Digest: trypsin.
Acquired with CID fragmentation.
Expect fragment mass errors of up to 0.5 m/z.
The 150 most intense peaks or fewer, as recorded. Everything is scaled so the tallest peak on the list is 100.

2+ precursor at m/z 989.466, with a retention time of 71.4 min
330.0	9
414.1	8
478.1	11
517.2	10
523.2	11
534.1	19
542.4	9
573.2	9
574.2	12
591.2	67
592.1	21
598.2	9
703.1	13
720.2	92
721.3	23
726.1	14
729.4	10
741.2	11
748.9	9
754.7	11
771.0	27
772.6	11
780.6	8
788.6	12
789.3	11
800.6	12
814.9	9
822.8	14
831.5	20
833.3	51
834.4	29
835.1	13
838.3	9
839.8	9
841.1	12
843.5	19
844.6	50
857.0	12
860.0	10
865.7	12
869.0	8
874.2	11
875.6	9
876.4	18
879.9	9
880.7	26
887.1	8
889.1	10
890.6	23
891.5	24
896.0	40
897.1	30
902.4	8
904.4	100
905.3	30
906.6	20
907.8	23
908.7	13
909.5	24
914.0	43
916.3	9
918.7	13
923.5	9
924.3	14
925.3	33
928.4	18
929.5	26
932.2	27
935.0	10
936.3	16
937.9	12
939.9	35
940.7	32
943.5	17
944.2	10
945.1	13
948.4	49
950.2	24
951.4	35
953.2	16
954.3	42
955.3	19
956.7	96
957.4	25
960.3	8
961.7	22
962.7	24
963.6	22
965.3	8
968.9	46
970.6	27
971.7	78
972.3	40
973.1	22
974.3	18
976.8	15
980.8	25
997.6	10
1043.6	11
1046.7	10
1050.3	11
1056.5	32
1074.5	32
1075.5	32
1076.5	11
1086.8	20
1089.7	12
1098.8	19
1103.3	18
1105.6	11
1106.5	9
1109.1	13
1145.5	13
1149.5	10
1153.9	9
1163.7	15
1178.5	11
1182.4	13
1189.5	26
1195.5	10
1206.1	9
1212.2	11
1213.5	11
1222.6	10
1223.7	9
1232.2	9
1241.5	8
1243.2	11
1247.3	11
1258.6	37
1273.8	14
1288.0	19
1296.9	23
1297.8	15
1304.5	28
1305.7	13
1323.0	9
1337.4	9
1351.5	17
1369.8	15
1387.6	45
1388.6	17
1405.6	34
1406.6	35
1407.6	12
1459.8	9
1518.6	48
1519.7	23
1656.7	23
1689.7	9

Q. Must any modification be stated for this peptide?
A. Yes, this peptide carries carbamidomethylation on C2.

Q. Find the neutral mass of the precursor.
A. Result 1976.917 Da; calc: (m/z − 1.00728) × 2.

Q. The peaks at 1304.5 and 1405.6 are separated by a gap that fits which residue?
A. Between the peaks lies a gap of 101.1, matching threonine (T), for which the residue mass is 101.0.

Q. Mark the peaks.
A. 534.1 = y4; 591.2 = y5; 720.2 = y6; 833.3 = y7; 904.4 = y8; 1074.5 = y10; 1189.5 = y11; 1304.5 = y12; 1405.6 = y13; 1518.6 = y14; 925.3 = y17^2; 573.2 = b5; 789.3 = b7; 1145.5 = b11; 1258.6 = b12; 1387.6 = b13; 1656.7 = b16; 517.2 = y4-17; 574.2 = y5-17; 876.4 = a8; 592.1 = y5 isotope; 721.3 = y6 isotope; 834.4 = y7 isotope; 905.3 = y8 isotope; 1406.6 = y13 isotope; 1519.7 = y14 isotope

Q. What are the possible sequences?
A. EC[+57.0215]GILTDDGIAIEGPDFR
Estimated probability: 0.99

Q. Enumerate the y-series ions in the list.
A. y4, y5, y6, y7, y8, y10, y11, y12, y13, y14 and y17.

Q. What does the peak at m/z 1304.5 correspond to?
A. m/z 1304.5 represents y12, namely the last 12 residues (DDGIAIEGPDFR), charge 1+.

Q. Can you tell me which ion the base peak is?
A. Peak at m/z 904.4, assigned y8: the last 8 residues (AIEGPDFR), charge 1+.